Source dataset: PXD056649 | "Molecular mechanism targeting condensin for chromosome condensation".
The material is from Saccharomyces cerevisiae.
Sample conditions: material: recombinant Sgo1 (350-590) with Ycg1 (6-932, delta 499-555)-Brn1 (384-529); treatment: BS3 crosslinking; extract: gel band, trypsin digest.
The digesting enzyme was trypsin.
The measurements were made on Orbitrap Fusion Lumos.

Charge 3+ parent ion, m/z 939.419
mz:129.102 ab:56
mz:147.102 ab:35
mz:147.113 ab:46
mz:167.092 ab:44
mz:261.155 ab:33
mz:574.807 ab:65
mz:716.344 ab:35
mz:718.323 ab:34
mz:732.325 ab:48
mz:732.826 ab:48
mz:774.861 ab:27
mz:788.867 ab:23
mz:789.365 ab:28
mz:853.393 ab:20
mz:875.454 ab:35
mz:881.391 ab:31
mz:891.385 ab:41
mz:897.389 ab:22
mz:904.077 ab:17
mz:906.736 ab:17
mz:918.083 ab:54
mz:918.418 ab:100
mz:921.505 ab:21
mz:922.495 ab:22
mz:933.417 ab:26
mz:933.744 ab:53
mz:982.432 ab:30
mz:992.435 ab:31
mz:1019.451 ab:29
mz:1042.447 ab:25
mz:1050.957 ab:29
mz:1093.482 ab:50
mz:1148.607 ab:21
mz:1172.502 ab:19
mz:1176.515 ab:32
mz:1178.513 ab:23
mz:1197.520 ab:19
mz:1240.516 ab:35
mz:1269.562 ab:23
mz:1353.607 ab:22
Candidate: KTEDEIHEDTAH[+57.0215]LM[+15.9949]TTSNNNSNNK (35%)
Neutral mass: 2815.235 Da
Explained peaks: y1-H2O at 129.102; y1 at 147.113; y2 at 261.155; b6 at 716.344; b12²⁺ at 732.325; b12²⁺ iso1 at 732.826; b13²⁺ at 788.867; b13²⁺ iso1 at 789.365; b7 at 853.393; y8 at 891.385; precursor-CH4SO³⁺ at 918.083; precursor-CH4SO³⁺ iso1 at 918.418; precursor-H2O³⁺ at 933.417; precursor-NH3³⁺ at 933.744; b8 at 982.432; y9 at 992.435; y18-NH3²⁺ at 1042.447; y18²⁺ at 1050.957; y10 at 1093.482; y11-CH4SO at 1176.515; y11 at 1240.516; b11 at 1269.562; y12 at 1353.607